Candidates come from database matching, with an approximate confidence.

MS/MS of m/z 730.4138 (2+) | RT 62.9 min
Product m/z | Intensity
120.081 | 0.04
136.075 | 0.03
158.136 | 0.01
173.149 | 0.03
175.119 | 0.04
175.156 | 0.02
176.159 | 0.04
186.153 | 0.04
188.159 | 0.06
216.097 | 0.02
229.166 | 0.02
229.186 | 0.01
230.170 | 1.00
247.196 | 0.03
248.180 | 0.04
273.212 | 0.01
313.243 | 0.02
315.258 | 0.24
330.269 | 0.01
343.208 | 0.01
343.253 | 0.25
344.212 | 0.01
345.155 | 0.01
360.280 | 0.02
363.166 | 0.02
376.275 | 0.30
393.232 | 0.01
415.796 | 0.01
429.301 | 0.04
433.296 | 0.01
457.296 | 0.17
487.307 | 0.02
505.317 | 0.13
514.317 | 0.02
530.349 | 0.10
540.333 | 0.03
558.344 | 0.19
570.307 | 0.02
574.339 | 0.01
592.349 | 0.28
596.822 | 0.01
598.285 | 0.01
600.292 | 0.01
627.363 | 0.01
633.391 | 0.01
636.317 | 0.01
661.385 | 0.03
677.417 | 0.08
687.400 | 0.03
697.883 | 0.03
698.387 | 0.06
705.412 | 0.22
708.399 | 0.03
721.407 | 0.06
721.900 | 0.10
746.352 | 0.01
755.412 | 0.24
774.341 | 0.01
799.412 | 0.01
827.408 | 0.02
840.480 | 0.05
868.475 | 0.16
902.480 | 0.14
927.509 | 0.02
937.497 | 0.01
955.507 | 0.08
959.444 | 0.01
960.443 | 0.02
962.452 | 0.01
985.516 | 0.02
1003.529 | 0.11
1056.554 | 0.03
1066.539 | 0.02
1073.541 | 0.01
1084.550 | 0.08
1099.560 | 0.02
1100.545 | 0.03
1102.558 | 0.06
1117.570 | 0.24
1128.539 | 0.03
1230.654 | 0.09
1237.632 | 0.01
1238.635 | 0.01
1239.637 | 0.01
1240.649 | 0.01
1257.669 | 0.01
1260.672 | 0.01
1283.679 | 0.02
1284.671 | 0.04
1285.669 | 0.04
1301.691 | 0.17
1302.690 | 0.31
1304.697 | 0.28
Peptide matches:
1. (tmt)-INTFYSEK(tmt) | 99%
Mods: a TMT 6/10/11-plex tag on the N-terminus and a TMT 6/10/11-plex tag on K8; Error: +0.4 ppm; Cleavages seen: 7 of 7; Neutral mass: 1458.813 Da; Order taken from the database: none
Peak labels: {"230.170": "tag ion", "376.275": "y1", "592.349": "y3", "343.253": "b1", "315.258": "a1", "755.412": "y4", "1117.570": "y7", "705.412": "b4", "558.344": "b3", "457.296": "b2", "868.475": "b5", "902.480": "y5", "505.317": "y2", "1003.529": "y6", "530.349": "a3", "721.900": "prec-NH3^2", "677.417": "a4", "1084.550": "b7", "955.507": "b6", "721.407": "prec-H2O^2", "840.480": "a5", "120.081": "imm. F", "429.301": "a2", "1056.554": "a7", "687.400": "b4-H2O", "1100.545": "y7-NH3", "540.333": "b3-H2O", "136.075": "imm. Y", "1066.539": "b7-H2O", "363.166": "internal-NTF", "216.097": "internal-NT", "1099.560": "y7-H2O", "927.509": "a6", "985.516": "y6-H2O", "487.307": "y2-H2O", "574.339": "y3-H2O", "937.497": "b6-H2O", "345.155": "internal-NTF-H2O"}

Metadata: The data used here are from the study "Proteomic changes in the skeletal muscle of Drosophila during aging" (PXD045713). Source organism: Drosophila melanogaster. Sample conditions: run type: fraction series; strain: w1118; material: thorax (skeletal muscle), male; mixed conditions: age 1 week and 8 weeks; fraction: 2. Digestion was done with trypsin. Measured on Orbitrap Fusion (HCD).